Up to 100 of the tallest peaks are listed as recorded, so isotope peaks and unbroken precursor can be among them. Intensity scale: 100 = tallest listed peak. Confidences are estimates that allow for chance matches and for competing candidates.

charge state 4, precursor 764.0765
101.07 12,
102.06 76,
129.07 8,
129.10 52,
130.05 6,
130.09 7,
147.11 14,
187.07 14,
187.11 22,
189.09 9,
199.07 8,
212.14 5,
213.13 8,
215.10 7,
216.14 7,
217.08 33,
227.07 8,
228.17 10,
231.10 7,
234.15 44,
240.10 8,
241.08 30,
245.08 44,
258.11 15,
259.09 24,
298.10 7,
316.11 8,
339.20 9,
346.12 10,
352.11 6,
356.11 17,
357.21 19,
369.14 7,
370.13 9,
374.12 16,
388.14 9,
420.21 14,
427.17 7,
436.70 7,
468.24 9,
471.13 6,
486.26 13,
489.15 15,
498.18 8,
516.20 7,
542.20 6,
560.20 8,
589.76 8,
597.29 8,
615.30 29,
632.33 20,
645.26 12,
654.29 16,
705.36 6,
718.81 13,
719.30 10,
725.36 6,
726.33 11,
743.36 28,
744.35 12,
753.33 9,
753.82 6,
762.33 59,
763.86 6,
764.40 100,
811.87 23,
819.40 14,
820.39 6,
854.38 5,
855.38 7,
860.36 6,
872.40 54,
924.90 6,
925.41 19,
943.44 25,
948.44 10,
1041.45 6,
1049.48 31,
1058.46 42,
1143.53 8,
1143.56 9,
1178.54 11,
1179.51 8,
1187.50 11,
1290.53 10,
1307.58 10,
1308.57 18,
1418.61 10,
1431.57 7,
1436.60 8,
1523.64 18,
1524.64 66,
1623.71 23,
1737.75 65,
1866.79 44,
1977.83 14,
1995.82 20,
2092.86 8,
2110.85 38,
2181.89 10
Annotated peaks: y1 +K 147.11, y2 +S 234.15, y4 +GE 420.21, y6 +RE 705.36, y7 +N 819.40, y8 +E 948.44, y9 +T 1049.48, y10 +E 1178.54, y10^2 589.76, y11 +E 1307.58, y11^2 654.29, y12 +E 1436.60, y12^2 718.81, y13 +S 1523.64, y13^2 762.33, y14^2 +V 811.87, y15 +D 1737.75, y16 +E 1866.79, y17 +E 1995.82, y18 +D 2110.85, y19 +A 2181.89, b2 +KV 228.17, b3 +E 357.21, b4 +E 486.26, b5 +E 615.30, b6 +Q 743.36, b7 +E 872.40, b7^2 436.70, b8 +A 943.44, b9 +D 1058.46, b10 +E 1187.50, b12 +ED 1431.57, y1-H2O 129.10, y1-NH3 130.09, y2-H2O 216.14, y12-H2O 1418.61, y13-H2O^2 753.33, y13-NH3^2 753.82, y15-H2O^2 860.36, y16-H2O^2 924.90, y17-H2O 1977.83, y18-H2O 2092.86, b3-H2O 339.20, b4-H2O 468.24, b5-H2O 597.29, b6-H2O 725.36, b6-NH3 726.33, b7-H2O 854.38, b7-NH3 855.38, b9-NH3 1041.45, internal-AD 187.07, internal-VS 187.11, internal-SE-CO 189.09, internal-SE-H2O 199.07, internal-DV 215.10, internal-SE 217.08, internal-DE-H2O 227.07, internal-ET 231.10, internal-EQ-H2O 240.10, internal-EE-H2O 241.08, internal-DE 245.08, internal-EQ 258.11, internal-EE 259.09, internal-SEE 346.12, internal-DEE-H2O 356.11, internal-EEE-H2O 370.13, internal-DEE 374.12, internal-EEE 388.14, internal-DEED 489.15, internal-EEEQ 516.20, immonium Q 101.07, immonium E 102.06
Call: KVEEEQEADEEDVSEEETENREGESK (confident)
Modified residues: none
Precursor error: +0.5 ppm
Share of listed intensity explained: 76%
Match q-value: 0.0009
Protein: Thioredoxin-related transmembrane protein 1 (Tmx1, A0A8I6A1Z5)
Protein positions: 302-327
Measured neutral mass: 3052.277 Da
Stretches of unproven order: K1-V2, R21-E22, G23-E24

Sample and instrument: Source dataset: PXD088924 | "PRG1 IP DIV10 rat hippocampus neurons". The origin of the sample is Rattus norvegicus. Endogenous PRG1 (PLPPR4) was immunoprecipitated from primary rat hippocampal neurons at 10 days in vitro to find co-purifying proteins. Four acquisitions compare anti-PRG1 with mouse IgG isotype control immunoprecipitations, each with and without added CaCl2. The peptides come from proteins digested with trypsin. Instrument of acquisition: Q Exactive HF-X. The peak lists were processed by MaxQuant, which moves fragments of known charge to their 1+ m/z.